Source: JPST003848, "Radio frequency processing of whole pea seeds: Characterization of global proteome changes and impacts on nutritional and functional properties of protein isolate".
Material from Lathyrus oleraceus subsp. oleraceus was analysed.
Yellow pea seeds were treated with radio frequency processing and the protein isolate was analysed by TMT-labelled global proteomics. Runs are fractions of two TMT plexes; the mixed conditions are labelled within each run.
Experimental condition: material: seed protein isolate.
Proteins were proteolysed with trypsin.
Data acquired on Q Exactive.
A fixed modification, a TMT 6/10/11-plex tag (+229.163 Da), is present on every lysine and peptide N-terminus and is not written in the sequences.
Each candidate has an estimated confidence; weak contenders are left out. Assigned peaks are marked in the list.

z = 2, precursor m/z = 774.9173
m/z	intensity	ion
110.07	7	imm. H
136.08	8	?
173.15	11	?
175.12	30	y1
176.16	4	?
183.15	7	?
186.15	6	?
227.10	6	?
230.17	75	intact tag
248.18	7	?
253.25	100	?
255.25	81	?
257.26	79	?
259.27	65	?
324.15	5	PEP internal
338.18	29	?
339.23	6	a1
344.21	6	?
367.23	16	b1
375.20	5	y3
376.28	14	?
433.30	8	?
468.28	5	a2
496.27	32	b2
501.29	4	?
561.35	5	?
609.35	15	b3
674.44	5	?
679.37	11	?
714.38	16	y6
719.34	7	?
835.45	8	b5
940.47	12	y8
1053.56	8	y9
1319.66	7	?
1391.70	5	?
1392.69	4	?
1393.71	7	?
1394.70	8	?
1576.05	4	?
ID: HELPEPIEAER
Confidence in the match: confident
PTMs: only the fixed ones
Monoisotopic mass: 1547.8147 Da
Error: +3.5 ppm
Matched intensity: 33%
Bonds covered: 6 of 10
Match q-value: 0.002
Species: Pisum sativum
Neutral mass: 1547.820 Da